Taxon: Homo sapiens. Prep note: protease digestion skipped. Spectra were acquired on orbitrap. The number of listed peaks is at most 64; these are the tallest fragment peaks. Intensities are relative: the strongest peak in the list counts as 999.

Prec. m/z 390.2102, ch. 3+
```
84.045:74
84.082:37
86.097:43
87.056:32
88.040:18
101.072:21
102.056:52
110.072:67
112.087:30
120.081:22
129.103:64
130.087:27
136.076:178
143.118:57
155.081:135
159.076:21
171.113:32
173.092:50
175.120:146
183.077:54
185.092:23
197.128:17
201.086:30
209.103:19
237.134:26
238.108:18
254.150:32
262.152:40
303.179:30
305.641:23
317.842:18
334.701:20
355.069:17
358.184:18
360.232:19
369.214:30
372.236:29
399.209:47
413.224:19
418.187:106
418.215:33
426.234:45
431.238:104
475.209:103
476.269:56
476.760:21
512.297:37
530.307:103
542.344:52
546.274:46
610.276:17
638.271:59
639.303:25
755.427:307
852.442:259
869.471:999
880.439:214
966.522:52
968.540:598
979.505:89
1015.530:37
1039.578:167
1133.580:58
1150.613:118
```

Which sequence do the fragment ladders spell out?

The neutral mass is 1167.609 Da for the 3+ precursor at m/z 390.2102.

The y ions, taken from the C-terminus, build up from water plus a proton (19.018):
y1 175.120: +156.102 = R
y2 262.152: +87.032 = S
y3 399.209: +137.057 = H
y4 512.297: +113.088 = L/I
y6 755.427: +243.130 = a mass that would fit D + K, or R + S
y7 869.471: +114.044 = N
y8 968.540: +99.069 = V
y9 1039.578: +71.038 = A
Remaining mass between the last y ion and MH+: 129.04 = E

Combined: EAVN[243.130]LHSR. These steps give only the mass of each gap. Any L could be I.

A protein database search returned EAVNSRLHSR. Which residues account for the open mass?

243.130 Da is SR, whose residues add up to 243.133.
Its calculated mass is 1167.611 Da, and the precursor gives 1167.609.

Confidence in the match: 99%
Peak identities:
- 175.120: y1+
- 262.152: y2+
- 399.209: y3+
- 512.297: y4+
- 334.701: y5++
- 755.427: y6+
- 869.471: y7+
- 968.540: y8+
- 1039.578: y9+
- 201.086: b2+
- 369.214: y6-H2O++
- 852.442: y7-NH3+
- 426.234: y7-H2O++
- 183.077: b2-H2O+
- 102.056: a1+
- 173.092: a2+
- 143.118: internal AV-CO
- 171.113: internal AV
- 358.184: internal NSR
- 84.045: E-H2O immonium
- 86.097: L/I immonium
- 87.056: N immonium
- 110.072: H immonium
- 112.087: R-NH3 immonium